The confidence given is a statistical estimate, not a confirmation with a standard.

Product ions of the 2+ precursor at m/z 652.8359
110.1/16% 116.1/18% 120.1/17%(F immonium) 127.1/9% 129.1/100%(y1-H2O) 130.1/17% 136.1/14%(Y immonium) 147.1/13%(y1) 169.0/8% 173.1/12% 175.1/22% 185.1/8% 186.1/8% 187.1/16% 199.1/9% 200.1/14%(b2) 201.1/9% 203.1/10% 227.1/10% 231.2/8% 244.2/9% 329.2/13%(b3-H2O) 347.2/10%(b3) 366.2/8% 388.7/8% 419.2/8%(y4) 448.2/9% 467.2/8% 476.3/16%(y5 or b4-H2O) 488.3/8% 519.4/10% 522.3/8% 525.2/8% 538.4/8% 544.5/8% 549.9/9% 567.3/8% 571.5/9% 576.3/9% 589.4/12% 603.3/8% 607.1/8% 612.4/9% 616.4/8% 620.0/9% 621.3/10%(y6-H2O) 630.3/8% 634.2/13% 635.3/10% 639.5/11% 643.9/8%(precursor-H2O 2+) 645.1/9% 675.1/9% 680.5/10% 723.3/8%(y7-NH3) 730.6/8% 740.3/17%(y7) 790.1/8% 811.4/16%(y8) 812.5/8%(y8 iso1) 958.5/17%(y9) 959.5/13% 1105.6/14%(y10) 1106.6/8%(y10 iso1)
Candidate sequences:
1. AKFFATYGSGQK [very strong, 99%]
Modifications: none; Elemental formula: C61H89N15O17; Theoretical neutral mass: 1303.6561 Da; Precursor error: +0.9 ppm; Explained intensity: 41%; Species: Mus musculus; Precursor neutral mass: 1303.657 Da; Residues whose order the peaks leave open: A1-K2, T6-G8, S9-Q11

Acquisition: The material is from Mus musculus. Enzyme: trypsin. The fragment scans are low resolution (about ±0.5 m/z).